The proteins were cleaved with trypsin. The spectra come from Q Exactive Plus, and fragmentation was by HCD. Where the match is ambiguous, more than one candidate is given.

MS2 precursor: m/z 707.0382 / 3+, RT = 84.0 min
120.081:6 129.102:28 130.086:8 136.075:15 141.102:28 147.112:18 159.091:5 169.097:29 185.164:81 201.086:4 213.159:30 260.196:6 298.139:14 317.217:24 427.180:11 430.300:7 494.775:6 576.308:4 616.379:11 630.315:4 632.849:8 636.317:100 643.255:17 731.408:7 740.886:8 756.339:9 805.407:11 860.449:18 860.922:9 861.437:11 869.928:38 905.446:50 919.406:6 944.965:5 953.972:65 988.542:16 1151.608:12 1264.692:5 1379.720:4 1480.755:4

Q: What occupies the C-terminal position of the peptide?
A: Lysine, K.

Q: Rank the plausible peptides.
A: VLPAEETDLYKEDWIGLK
Certainty: 99%
Competing matches: nothing close

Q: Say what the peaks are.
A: y(1)-H2O 129.102 | y(1)-NH3 130.086 | immonium Y 136.075 | internal-PA-CO 141.102 | y(1) 147.112 | immonium W 159.091 | internal-PA 169.097 | a(2) 185.164 | internal-AE 201.086 | b(2) 213.159 | y(2) 260.196 | internal-PAE 298.139 | y(3) 317.217 | internal-PAEE 427.180 | y(4) 430.300 | y(8)(2+) 494.775 | y(9)(2+) 576.308 | y(5) 616.379 | y(10)(2+) 632.849 | y(16)(3+) 636.317 | internal-PAEETD 643.255 | y(6) 731.408 | y(12)(2+) 740.886 | y(13)(2+) 805.407 | y(7) 860.449 | y(14)-H2O(2+) 860.922 | y(14)(2+) 869.928 | y(15)(2+) 905.446 | y(16)-H2O(2+) 944.965 | y(16)(2+) 953.972 | y(8) 988.542 | y(9) 1151.608 | y(10) 1264.692 | y(11) 1379.720 | y(12) 1480.755